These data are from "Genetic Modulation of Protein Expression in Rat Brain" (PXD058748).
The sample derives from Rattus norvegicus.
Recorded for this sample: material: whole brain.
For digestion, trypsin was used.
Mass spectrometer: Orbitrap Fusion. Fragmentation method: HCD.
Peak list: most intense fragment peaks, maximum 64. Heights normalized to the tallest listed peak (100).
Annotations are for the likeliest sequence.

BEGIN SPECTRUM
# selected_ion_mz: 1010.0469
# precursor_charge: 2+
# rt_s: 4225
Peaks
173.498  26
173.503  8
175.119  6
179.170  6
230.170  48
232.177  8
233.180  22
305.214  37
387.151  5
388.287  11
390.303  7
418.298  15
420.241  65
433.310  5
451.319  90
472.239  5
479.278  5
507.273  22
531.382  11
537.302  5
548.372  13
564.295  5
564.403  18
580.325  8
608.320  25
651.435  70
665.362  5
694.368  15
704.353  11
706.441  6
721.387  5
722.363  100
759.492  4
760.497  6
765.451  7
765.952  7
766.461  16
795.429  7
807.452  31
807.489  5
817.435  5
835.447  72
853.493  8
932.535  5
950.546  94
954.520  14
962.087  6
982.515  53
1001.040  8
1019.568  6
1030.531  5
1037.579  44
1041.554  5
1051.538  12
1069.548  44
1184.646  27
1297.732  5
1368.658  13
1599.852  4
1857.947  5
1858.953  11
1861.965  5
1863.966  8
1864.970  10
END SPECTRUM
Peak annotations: y1 = 451.319; y2 = 564.403; y3 = 651.435; y4 = 766.461; y5 = 853.493; y6 = 950.546; y7 = 1037.579; y8 = 1184.646; y9 = 1297.732; y12 = 1599.852; b1 = 420.241; b2 = 507.273; b3 = 608.320; b4 = 722.363; b5 = 835.447; b6 = 982.515; b7 = 1069.548; b10 = 1368.658; y1-H2O = 433.310; y6-H2O = 932.535; y7-H2O = 1019.568; b4-H2O = 704.353; b5-H2O = 817.435; b7-H2O = 1051.538; a2 = 479.278; a3 = 580.325; a4 = 694.368; a5 = 807.452; a6 = 954.520; a7 = 1041.554; precursor-H2O++ = 1001.040; int. SPSD = 387.151; intact tag = 305.214
Rank 1: (tmtpro)-DSTNIFSPSDSLK(tmtpro)
Est. probability: 99%
Modified residues: a TMTpro tag on the N-terminus and a TMTpro tag on K13
Precursor mass error: -1.2 ppm
Intensity explained: 76%
Bond coverage: 12 of 12
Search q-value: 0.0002
Organism: Rattus norvegicus
Precursor neutral mass: 2018.079 Da